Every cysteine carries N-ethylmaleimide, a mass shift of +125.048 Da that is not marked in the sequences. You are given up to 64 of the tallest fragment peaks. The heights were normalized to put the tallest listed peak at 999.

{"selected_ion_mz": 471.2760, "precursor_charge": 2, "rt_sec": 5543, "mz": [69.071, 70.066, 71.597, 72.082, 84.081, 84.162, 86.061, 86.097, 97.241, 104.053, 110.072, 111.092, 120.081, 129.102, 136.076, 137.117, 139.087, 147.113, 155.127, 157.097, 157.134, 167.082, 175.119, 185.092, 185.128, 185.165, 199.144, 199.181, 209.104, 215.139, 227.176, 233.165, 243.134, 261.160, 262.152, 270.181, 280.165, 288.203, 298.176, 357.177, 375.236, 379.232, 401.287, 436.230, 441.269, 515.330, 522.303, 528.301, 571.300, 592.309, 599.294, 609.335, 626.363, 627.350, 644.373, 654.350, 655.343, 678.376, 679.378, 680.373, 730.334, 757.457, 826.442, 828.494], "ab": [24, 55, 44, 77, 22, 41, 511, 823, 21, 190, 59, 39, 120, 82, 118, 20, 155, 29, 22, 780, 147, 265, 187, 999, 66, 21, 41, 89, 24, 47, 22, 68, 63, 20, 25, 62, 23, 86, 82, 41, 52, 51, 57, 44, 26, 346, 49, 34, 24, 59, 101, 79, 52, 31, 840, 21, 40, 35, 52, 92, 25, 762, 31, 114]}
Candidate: [+42.0106]-AAIENILR
ID confidence: medium, 75%
Neutral mass: 940.537 Da
Matched peaks: 86.061 a1 | 86.097 immonium L/I | 157.097 a2 | 157.134 int(AI-CO) | 167.082 b2-H2O | 175.119 y1 | 185.092 b2 | 185.128 int(AI) | 199.181 int(IL-CO) | 215.139 int(IE-CO) | 227.176 int(IL) | 243.134 int(IE) | 270.181 a3 | 280.165 b3-H2O | 288.203 y2 | 298.176 b3 | 357.177 int(IEN) | 379.232 y6++ | 401.287 y3 | 515.330 y4 | 626.363 y5-H2O | 627.350 y5-NH3 | 644.373 y5 | 654.350 b6 | 757.457 y6 | 828.494 y7

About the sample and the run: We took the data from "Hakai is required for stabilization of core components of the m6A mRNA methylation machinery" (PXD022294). Biological source: Drosophila melanogaster. The study asks how the E3 ubiquitin ligase Hakai contributes to the m6A mRNA methyltransferase complex in Drosophila S2R+ cells. Proteome analyses compared Hakai-depleted cells with lacZ dsRNA control cells using SILAC forward and reverse label swaps, and label-free proteomes were acquired for control knockdowns. Sample conditions: strain: S2R+; material: cells; silac mix: Hakai knockdown (heavy) vs lacZ control knockdown (light), forward. Digestion protease: trypsin. Tandem mass spectra were obtained on Q Exactive Plus by means of HCD fragmentation.